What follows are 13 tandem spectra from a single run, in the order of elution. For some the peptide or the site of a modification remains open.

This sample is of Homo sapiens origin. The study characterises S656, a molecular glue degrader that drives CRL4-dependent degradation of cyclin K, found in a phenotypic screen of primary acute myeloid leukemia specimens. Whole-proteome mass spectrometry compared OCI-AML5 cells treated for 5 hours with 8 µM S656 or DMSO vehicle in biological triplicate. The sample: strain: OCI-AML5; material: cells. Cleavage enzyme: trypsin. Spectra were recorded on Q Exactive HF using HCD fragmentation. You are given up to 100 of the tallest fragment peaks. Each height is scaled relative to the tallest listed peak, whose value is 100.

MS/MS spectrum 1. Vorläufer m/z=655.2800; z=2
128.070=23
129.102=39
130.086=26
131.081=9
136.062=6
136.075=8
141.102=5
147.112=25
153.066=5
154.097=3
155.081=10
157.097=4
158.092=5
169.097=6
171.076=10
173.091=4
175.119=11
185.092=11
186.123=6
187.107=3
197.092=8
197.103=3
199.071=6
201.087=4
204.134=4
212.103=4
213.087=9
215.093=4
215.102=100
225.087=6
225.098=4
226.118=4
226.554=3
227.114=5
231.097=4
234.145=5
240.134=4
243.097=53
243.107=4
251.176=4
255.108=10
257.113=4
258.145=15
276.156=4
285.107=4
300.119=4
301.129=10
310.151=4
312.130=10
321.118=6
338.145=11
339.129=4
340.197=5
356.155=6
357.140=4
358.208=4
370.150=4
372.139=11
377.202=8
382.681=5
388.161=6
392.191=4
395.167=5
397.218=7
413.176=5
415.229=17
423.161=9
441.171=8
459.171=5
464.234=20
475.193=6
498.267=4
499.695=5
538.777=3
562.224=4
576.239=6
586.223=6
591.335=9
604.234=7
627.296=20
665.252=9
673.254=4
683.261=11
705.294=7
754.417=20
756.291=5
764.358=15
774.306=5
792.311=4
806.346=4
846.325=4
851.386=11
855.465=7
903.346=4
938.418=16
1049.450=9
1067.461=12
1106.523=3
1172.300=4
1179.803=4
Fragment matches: [(129.102, "y1-H2O"), (130.086, "y1-NH3"), (136.075, "imm(Y)"), (147.112, "y1"), (197.103, "int(SH-CO)"), (213.087, "int(TE-H2O)"), (215.102, "a2"), (225.087, "b2-H2O"), (225.098, "int(SH)"), (231.097, "int(TE)"), (243.097, "b2"), (258.145, "y2-H2O"), (276.156, "y2"), (301.129, "int(HY)"), (312.130, "int(SSH)"), (370.150, "int(SHY-H2O)"), (372.139, "b3"), (377.202, "y3"), (382.681, "y6 2+"), (388.161, "int(SHY)"), (441.171, "int(ESSH)"), (459.171, "b4"), (464.234, "y4"), (475.193, "int(SSHY)"), (627.296, "y5"), (665.252, "b6-H2O"), (683.261, "b6"), (764.358, "y6"), (846.325, "b7"), (851.386, "y7"), (938.418, "y8"), (1049.450, "y9-H2O"), (1067.461, "y9")]
First choice: [Delta:H(2)C(2)]-SEESSHYSTEK
Assignment confidence: probable
Lower-ranked matches: n/a

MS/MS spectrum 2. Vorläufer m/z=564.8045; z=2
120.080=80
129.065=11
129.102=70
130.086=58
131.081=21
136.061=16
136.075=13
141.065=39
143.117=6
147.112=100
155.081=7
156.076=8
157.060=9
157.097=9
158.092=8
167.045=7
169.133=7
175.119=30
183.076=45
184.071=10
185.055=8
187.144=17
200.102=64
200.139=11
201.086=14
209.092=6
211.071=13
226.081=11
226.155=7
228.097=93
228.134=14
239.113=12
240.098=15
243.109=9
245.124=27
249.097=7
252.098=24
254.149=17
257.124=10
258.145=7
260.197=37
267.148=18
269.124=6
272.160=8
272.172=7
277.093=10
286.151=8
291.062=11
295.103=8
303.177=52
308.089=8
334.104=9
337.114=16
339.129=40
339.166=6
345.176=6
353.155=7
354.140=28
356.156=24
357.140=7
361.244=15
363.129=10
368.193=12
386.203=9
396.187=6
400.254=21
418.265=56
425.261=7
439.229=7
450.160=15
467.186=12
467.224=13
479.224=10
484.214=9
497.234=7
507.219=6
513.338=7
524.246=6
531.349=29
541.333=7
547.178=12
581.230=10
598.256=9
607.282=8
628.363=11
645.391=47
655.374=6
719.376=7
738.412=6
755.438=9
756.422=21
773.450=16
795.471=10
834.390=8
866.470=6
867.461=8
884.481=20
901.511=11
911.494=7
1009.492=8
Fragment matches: [(129.102, "y1-H2O"), (130.086, "y1-NH3"), (147.112, "y1"), (200.102, "a2"), (200.139, "int(NL-CO)"), (211.071, "b2-NH3"), (228.097, "b2"), (228.134, "int(NL)"), (243.109, "int(NQ)"), (254.149, "int(LGT-H2O)"), (257.124, "int(QQ)"), (260.197, "y2"), (272.160, "int(LGT)"), (339.129, "b3-NH3"), (356.156, "b3"), (361.244, "y3"), (386.203, "int(NLGT)"), (400.254, "y4-H2O"), (418.265, "y4"), (467.186, "b4-NH3"), (484.214, "b4"), (513.338, "y5-H2O"), (531.349, "y5"), (581.230, "b5-NH3"), (598.256, "b5"), (628.363, "y6-NH3"), (645.391, "y6"), (755.438, "y7-H2O"), (756.422, "y7-NH3"), (773.450, "y7"), (884.481, "y8-NH3"), (901.511, "y8")]
First choice: [Delta:H(2)C(2)]-SNQQNLGTIK
Assignment confidence: favoured
Lower-ranked matches: n/a

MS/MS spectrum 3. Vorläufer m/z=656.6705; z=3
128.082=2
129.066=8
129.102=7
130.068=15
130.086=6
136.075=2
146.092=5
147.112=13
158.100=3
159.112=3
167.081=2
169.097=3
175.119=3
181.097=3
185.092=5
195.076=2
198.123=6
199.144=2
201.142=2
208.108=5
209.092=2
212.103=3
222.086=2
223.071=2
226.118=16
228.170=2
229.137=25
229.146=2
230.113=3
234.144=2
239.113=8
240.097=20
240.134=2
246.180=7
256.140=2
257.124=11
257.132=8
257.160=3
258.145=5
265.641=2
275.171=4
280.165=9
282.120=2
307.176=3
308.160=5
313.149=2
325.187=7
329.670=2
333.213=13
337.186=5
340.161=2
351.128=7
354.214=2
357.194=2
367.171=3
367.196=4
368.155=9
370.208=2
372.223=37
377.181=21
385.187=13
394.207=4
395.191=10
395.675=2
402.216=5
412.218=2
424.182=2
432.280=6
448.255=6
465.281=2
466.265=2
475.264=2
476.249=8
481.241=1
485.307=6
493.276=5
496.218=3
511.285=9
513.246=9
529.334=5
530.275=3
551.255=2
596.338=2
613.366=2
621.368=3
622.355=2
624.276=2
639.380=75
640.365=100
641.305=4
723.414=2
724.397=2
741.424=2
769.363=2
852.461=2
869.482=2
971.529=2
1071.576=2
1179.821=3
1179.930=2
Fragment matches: [(129.102, "y1-H2O"), (130.086, "y1-NH3"), (147.112, "y1"), (229.137, "a2"), (257.132, "b2"), (257.160, "y2-H2O"), (258.145, "y2-NH3"), (275.171, "y2"), (354.214, "y3-H2O"), (357.194, "a3"), (370.208, "int(QQL)"), (372.223, "y3"), (385.187, "b3"), (485.307, "y4"), (496.218, "b4-NH3"), (513.246, "b4"), (596.338, "y5-NH3"), (613.366, "y5"), (624.276, "b5-NH3"), (641.305, "b5"), (724.397, "y6-NH3"), (741.424, "y6"), (769.363, "b6"), (852.461, "y7-NH3"), (869.482, "y7"), (1071.576, "y9")]
First choice: [Delta:H(2)C(2)]-VMQQQQQTTQQQLPQK
Assignment confidence: probable
Lower-ranked matches: n/a

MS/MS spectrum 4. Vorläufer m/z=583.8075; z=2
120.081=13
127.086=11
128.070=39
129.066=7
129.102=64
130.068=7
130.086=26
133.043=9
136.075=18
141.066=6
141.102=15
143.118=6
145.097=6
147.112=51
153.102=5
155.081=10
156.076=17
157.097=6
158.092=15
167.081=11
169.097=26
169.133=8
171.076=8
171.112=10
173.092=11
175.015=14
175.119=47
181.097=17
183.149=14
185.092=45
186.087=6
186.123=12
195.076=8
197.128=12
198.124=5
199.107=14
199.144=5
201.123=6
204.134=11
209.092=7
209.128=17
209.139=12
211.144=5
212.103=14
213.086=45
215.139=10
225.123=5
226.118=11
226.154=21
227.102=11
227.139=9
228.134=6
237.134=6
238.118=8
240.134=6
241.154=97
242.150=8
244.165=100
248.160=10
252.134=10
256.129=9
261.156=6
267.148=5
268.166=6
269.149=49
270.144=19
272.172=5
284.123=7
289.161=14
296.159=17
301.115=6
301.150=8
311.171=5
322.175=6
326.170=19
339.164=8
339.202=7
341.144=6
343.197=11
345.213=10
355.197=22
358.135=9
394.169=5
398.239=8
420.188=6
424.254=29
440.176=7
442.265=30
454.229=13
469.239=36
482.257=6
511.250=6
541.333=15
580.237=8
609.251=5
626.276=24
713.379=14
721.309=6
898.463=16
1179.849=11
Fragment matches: [(129.102, "y1-H2O"), (130.086, "y1-NH3"), (147.112, "y1"), (226.154, "y2-H2O"), (227.139, "y2-NH3"), (241.154, "a2"), (244.165, "y2"), (269.149, "b2"), (296.159, "int(PTP)"), (301.115, "int(QGD)"), (326.170, "b3"), (345.213, "y3"), (358.135, "int(GQGD)"), (424.254, "y4-H2O"), (442.265, "y4"), (454.229, "b4"), (511.250, "b5"), (541.333, "y5"), (609.251, "b6-NH3"), (626.276, "b6"), (713.379, "y7"), (898.463, "y9")]
First choice: [Delta:H(2)C(2)]-LEGQGDVPTPK
Assignment confidence: probable
Lower-ranked matches: n/a

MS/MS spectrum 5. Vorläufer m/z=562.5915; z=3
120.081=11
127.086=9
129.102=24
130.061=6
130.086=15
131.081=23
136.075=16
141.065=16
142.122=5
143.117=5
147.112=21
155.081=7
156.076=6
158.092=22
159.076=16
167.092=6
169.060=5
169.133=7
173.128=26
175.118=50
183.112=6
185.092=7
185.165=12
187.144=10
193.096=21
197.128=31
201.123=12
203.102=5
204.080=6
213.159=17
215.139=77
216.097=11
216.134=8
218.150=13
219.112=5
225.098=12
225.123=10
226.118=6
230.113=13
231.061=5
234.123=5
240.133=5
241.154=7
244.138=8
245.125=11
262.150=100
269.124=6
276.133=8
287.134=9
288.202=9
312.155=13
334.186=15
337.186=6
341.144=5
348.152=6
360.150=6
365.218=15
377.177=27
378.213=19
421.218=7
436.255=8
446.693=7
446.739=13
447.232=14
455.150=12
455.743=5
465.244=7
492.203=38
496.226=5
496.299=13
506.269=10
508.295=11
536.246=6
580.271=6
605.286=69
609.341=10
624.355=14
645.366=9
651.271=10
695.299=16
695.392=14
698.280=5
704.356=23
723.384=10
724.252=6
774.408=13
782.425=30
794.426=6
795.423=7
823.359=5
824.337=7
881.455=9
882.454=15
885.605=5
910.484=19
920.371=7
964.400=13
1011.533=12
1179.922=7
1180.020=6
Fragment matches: [(158.092, "y1-NH3"), (175.118, "y1"), (213.159, "a2"), (241.154, "b2"), (244.138, "y2-H2O"), (245.125, "y2-NH3"), (262.150, "y2"), (348.152, "b6 2+"), (360.150, "y3-NH3"), (377.177, "y3"), (378.213, "b3"), (447.232, "b4-H2O"), (455.150, "int(HSDD)"), (465.244, "b4"), (492.203, "y4"), (580.271, "b5"), (605.286, "y5"), (695.299, "b6"), (704.356, "y6"), (824.337, "b7"), (964.400, "b9-H2O")]
First choice: [Delta:H(2)C(2)]-TLHSDDEGTVLDDSR
Assignment confidence: favoured
Lower-ranked matches: n/a

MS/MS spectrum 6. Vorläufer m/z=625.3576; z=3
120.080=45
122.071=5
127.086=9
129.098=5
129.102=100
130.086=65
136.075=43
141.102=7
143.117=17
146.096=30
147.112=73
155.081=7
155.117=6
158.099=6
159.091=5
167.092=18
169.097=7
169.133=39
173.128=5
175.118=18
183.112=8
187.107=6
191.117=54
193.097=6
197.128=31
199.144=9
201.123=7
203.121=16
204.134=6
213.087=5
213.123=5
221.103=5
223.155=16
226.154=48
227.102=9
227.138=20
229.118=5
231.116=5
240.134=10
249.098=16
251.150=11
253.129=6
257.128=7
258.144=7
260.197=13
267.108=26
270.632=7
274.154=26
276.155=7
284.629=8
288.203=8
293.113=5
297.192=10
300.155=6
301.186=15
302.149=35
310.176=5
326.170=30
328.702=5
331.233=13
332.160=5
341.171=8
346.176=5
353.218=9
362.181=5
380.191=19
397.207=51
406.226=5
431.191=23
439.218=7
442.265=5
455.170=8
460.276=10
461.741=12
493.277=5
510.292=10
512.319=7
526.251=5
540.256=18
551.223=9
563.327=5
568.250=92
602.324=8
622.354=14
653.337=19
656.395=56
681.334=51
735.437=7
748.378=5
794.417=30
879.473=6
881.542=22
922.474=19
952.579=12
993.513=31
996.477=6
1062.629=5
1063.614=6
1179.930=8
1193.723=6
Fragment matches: [(120.080, "imm(F)"), (129.102, "y1-H2O"), (130.086, "y1-NH3"), (141.102, "int(AP-CO)"), (146.096, "a1"), (147.112, "y1"), (169.097, "int(AP)"), (169.133, "int(PV-CO)"), (197.128, "int(PV)"), (201.123, "int(VE-CO)"), (223.155, "int(HI-CO)"), (226.154, "int(PK)"), (229.118, "int(VE)"), (249.098, "int(EH-H2O)"), (251.150, "int(HI)"), (260.197, "y2"), (267.108, "int(EH)"), (274.154, "a2"), (284.629, "b4 2+"), (297.192, "int(APK)"), (300.155, "int(VEA)"), (302.149, "b2"), (326.170, "int(PVE)"), (328.702, "y6 2+"), (331.233, "y3"), (341.171, "b5 2+"), (362.181, "int(EHI-H2O)"), (380.191, "int(EHI)"), (397.207, "int(PVEA)"), (431.191, "b3"), (442.265, "y4-H2O"), (460.276, "y4"), (461.741, "b7 2+"), (493.277, "int(EHII)"), (510.292, "int(PVEAI)"), (540.256, "a4"), (551.223, "b4-NH3"), (568.250, "b4"), (622.354, "int(PKPVEA)"), (653.337, "a5"), (656.395, "y6"), (681.334, "b5"), (794.417, "b6"), (881.542, "y8"), (922.474, "b7"), (952.579, "y9"), (993.513, "b8"), (1062.629, "y10-H2O"), (1063.614, "y10-NH3"), (1193.723, "y11")]
First choice: [Delta:H(2)C(2)]-FQEHIIQAPKPVEAIK
Assignment confidence: probable
Lower-ranked matches: n/a

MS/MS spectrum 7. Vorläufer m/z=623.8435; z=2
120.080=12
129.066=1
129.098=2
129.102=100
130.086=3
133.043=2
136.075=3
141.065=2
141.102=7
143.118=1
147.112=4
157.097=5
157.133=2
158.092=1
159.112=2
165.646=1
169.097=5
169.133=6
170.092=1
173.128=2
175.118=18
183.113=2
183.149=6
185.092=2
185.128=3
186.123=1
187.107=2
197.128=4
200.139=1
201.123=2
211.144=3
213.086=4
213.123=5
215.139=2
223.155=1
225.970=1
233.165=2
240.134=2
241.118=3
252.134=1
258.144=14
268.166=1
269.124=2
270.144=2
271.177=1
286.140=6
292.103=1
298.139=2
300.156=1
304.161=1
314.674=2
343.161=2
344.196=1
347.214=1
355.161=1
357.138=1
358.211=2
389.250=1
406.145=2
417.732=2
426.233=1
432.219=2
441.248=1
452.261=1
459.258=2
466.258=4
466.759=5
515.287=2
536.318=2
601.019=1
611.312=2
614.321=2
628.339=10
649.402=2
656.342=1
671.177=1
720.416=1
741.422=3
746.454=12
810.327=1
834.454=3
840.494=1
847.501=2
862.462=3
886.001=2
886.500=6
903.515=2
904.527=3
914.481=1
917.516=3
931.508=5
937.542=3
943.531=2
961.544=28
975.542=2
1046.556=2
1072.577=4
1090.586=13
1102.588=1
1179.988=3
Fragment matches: [(120.080, "imm(F)"), (129.102, "a1"), (157.097, "b1"), (158.092, "y1-NH3"), (175.118, "y1"), (183.149, "int(PL-CO)"), (197.128, "int(TL-H2O)"), (211.144, "int(PL)"), (215.139, "int(TL)"), (258.144, "a2"), (271.177, "y2-NH3"), (286.140, "b2"), (343.161, "b3"), (358.211, "int(PLF)"), (389.250, "y3"), (459.258, "int(TPLF)"), (536.318, "y4"), (649.402, "y5"), (746.454, "y6"), (847.501, "y7"), (904.527, "y8"), (943.531, "y9-H2O"), (961.544, "y9"), (1090.586, "y10")]
First choice: [Carbamidomethyl]-VEGGTPLFTLR
Assignment confidence: probable
Lower-ranked matches: n/a

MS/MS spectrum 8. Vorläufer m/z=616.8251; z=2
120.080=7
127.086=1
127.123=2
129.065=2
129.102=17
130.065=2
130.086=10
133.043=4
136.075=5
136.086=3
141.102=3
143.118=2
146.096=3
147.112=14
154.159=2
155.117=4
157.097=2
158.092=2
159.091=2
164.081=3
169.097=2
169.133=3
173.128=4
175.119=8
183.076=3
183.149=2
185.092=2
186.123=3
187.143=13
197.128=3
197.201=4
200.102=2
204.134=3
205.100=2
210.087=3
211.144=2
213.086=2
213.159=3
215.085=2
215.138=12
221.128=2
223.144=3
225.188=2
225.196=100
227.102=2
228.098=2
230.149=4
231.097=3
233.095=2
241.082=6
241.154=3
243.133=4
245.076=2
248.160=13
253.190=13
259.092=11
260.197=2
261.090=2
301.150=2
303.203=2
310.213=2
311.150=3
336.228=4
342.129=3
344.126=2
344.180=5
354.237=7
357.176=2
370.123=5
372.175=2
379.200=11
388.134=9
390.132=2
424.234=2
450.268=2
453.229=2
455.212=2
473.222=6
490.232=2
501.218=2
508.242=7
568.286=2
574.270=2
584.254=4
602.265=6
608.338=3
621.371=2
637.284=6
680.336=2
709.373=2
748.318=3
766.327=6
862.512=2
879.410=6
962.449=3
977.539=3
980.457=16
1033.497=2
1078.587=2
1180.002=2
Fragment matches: [(129.102, "y1-H2O"), (130.086, "y1-NH3"), (147.112, "y1"), (187.143, "int(IT-CO)"), (197.128, "int(IT-H2O)"), (205.100, "int(MT-CO)"), (215.085, "int(MT-H2O)"), (215.138, "int(IT)"), (225.196, "a2"), (230.149, "y2-H2O"), (231.097, "int(EE-CO)"), (233.095, "int(MT)"), (241.082, "int(EE-H2O)"), (243.133, "int(LE)"), (248.160, "y2"), (253.190, "b2"), (259.092, "int(EE)"), (261.090, "int(EM)"), (336.228, "b3-H2O"), (344.180, "int(TLE)"), (354.237, "b3"), (370.123, "int(EEE-H2O)"), (372.175, "int(LEE)"), (379.200, "y3"), (388.134, "int(EEE)"), (390.132, "int(EEM)"), (473.222, "int(TLEE)"), (490.232, "y4-H2O"), (501.218, "int(LEEE)"), (508.242, "y4"), (637.284, "y5"), (748.318, "y6-H2O"), (766.327, "y6"), (879.410, "y7"), (962.449, "y8-H2O"), (980.457, "y8")]
First choice: [Delta:H(2)C(2)]-LITLEEEMTK
Assignment confidence: favoured
Lower-ranked matches: n/a

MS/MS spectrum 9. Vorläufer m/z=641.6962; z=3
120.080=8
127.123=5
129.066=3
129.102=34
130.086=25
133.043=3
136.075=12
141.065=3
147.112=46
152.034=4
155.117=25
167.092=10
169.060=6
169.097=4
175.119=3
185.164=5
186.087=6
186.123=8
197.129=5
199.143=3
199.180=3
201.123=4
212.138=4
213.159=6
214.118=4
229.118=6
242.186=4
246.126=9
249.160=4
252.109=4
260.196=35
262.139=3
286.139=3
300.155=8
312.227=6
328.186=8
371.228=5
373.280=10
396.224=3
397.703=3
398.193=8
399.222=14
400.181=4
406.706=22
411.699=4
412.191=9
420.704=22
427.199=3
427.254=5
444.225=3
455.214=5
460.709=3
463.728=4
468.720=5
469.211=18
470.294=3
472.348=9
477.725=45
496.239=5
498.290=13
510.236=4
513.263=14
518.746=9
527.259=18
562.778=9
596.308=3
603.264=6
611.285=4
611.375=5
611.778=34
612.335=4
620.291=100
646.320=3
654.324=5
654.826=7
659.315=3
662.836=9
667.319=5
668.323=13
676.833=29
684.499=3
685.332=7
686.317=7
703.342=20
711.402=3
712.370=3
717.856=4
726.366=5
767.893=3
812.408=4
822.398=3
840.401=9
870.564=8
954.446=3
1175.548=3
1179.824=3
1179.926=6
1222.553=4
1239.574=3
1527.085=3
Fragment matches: [(127.123, "a1"), (129.102, "y1-H2O"), (130.086, "y1-NH3"), (147.112, "y1"), (155.117, "b1"), (185.164, "int(LV-CO)"), (186.123, "int(NV-CO)"), (199.143, "int(VV)"), (201.123, "int(DL-CO)"), (212.138, "b2"), (213.159, "int(LV)"), (214.118, "int(NV)"), (229.118, "int(DL)"), (242.186, "y2-H2O"), (252.109, "int(HN)"), (260.196, "y2"), (286.139, "int(VAD)"), (300.155, "int(ADL)"), (312.227, "int(LVV)"), (328.186, "int(DLV)"), (373.280, "y3"), (399.222, "int(VADL)"), (400.181, "int(NVAD)"), (411.699, "b8-H2O 2+"), (412.191, "b8-NH3 2+"), (420.704, "b8 2+"), (427.199, "b4-NH3"), (427.254, "int(DLVV)"), (444.225, "b4"), (468.720, "b9-H2O 2+"), (469.211, "b9-NH3 2+"), (472.348, "y4"), (477.725, "b9 2+"), (518.746, "b10-NH3 2+"), (527.259, "b10 2+"), (562.778, "b11 2+"), (611.285, "b12-H2O 2+"), (611.778, "b12-NH3 2+"), (620.291, "b12 2+"), (646.320, "b6"), (668.323, "b13-NH3 2+"), (676.833, "b13 2+"), (684.499, "y6"), (685.332, "b7-H2O"), (686.317, "b7-NH3"), (703.342, "b7"), (717.856, "b14-NH3 2+"), (726.366, "b14 2+"), (812.408, "a8"), (822.398, "b8-H2O"), (840.401, "b8"), (870.564, "y8"), (954.446, "b9"), (1222.553, "b12-NH3"), (1239.574, "b12")]
First choice: [Delta:H(2)C(2)]-KGTMTTGHNVADLVVILK
Assignment confidence: probable
Lower-ranked matches: n/a

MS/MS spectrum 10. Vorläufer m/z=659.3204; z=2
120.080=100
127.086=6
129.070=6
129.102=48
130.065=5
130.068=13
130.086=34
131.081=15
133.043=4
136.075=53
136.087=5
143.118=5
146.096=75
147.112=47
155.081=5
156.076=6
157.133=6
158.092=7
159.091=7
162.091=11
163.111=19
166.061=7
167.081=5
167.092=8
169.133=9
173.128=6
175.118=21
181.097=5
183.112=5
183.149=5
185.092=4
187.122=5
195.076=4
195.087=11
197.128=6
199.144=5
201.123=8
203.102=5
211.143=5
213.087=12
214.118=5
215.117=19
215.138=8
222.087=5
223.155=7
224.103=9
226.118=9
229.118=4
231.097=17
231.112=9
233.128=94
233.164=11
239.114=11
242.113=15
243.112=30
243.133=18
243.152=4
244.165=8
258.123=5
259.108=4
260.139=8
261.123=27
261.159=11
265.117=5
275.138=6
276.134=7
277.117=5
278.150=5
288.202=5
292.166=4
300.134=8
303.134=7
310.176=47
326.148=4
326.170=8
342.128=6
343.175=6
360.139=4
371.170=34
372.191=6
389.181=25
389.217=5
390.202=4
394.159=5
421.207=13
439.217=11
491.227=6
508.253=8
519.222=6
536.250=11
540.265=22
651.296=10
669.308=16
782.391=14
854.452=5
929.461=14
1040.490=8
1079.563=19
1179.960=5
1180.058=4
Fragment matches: [(120.080, "imm(F)"), (129.102, "y1-H2O"), (130.086, "y1-NH3"), (136.075, "imm(Y)"), (146.096, "a1"), (147.112, "y1"), (203.102, "int(ET-CO)"), (213.087, "int(ET-H2O)"), (215.138, "int(LE-CO)"), (231.097, "int(ET)"), (233.128, "a2"), (233.164, "int(FL-CO)"), (243.112, "b2-H2O"), (243.133, "int(LE)"), (261.123, "b2"), (261.159, "int(FL)"), (276.134, "int(QF)"), (292.166, "y2-H2O"), (310.176, "y2"), (326.148, "y5-H2O 2+"), (342.128, "int(ETE-H2O)"), (360.139, "int(ETE)"), (371.170, "b3-H2O"), (372.191, "int(FLE-H2O)"), (389.181, "b3"), (389.217, "int(QFL)"), (390.202, "int(FLE)"), (394.159, "int(TEY)"), (421.207, "y3-H2O"), (439.217, "y3"), (508.253, "a4"), (519.222, "b4-NH3"), (536.250, "b4"), (540.265, "y4"), (651.296, "y5-H2O"), (669.308, "y5"), (782.391, "y6"), (929.461, "y7"), (1040.490, "y8-NH3")]
First choice: [Delta:H(2)C(2)]-FSQFLETEYK
Assignment confidence: probable
Lower-ranked matches: n/a

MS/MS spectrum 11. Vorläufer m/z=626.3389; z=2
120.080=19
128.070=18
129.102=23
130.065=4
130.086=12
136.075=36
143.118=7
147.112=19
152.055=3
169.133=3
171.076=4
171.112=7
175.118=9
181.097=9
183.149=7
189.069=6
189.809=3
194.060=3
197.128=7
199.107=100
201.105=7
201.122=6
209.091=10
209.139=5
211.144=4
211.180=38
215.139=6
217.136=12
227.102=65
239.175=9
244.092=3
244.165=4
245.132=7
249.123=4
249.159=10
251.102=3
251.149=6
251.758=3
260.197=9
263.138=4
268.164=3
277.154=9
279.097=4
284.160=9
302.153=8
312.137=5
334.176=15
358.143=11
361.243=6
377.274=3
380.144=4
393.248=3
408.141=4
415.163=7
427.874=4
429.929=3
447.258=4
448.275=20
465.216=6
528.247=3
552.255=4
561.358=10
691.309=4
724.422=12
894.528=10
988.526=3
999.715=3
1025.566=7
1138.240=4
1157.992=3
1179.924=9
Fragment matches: [(128.070, "a1"), (129.102, "y1-H2O"), (130.086, "y1-NH3"), (136.075, "imm(Y)"), (143.118, "int(GI-CO)"), (147.112, "y1"), (171.112, "int(GI)"), (189.069, "int(MG)"), (197.128, "int(TL-H2O)"), (199.107, "a2"), (201.122, "int(IS)"), (209.091, "b2-H2O"), (215.139, "int(TL)"), (227.102, "b2"), (249.159, "int(IY-CO)"), (260.197, "y2"), (277.154, "int(IY)"), (302.153, "int(MGI)"), (334.176, "int(GIY)"), (358.143, "b3"), (361.243, "y3"), (415.163, "b4"), (447.258, "int(GIYI)"), (448.275, "y4"), (465.216, "int(MGIY)"), (528.247, "b5"), (561.358, "y5"), (691.309, "b6"), (724.422, "y6"), (894.528, "y8"), (1025.566, "y9")]
First choice: [Delta:H(2)C(2)]-EAMGIYISTLK
Assignment confidence: probable
Lower-ranked matches: n/a

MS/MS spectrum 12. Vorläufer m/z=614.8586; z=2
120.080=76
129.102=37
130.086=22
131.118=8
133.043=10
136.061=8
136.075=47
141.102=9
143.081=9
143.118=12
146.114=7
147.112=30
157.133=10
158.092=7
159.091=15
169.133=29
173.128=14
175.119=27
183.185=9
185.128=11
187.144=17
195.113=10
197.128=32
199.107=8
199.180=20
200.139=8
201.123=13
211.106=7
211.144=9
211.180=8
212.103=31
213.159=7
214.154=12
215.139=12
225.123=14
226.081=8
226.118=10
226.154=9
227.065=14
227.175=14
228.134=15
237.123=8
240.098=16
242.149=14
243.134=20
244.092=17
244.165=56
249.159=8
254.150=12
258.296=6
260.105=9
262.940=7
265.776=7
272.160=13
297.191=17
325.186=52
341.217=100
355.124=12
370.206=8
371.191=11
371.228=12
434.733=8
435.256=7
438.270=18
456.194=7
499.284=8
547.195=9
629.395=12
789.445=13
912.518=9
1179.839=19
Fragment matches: [(120.080, "imm(F)"), (129.102, "y1-H2O"), (130.086, "y1-NH3"), (147.112, "y1"), (169.133, "a2"), (197.128, "b2"), (226.154, "y2-H2O"), (244.165, "y2"), (249.159, "y5 2+"), (254.150, "int(GVP)"), (297.191, "a3"), (325.186, "b3"), (341.217, "y3"), (438.270, "b4")]
First choice: [Delta:H(2)C(2)]-IGQLFFGVPPK
Assignment confidence: probable
Lower-ranked matches: n/a

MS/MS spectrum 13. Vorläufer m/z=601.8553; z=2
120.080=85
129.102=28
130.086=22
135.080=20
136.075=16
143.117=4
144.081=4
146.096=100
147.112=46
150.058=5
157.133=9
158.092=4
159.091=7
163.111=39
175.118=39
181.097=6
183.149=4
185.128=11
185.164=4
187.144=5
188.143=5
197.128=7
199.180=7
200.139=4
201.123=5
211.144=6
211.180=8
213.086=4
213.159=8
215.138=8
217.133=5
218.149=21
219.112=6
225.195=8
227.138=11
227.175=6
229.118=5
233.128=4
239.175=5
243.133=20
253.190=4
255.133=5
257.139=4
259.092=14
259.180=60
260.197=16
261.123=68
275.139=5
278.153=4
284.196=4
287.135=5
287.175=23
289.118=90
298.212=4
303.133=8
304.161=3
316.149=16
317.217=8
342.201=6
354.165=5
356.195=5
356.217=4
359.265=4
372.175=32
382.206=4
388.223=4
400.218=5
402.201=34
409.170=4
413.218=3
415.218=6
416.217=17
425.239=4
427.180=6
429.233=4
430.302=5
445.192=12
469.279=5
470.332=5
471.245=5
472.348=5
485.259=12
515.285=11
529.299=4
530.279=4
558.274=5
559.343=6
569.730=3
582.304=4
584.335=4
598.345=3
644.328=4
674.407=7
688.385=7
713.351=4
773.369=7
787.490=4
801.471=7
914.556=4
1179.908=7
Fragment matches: [(120.080, "imm(F)"), (129.102, "y1-H2O"), (130.086, "y1-NH3"), (147.112, "y1"), (259.180, "a2"), (260.197, "y2"), (287.175, "b2"), (316.149, "int(ISD)"), (359.265, "y3"), (388.223, "a3"), (415.218, "int(SDIV)"), (416.217, "b3"), (429.233, "int(ISDI)"), (445.192, "int(EISD)"), (472.348, "y4"), (529.299, "b4"), (674.407, "y6"), (713.351, "b6-H2O"), (787.490, "y7")]
First choice: [Delta:H(2)C(2)]-LFEISDIVIK
Assignment confidence: probable
Lower-ranked matches: n/a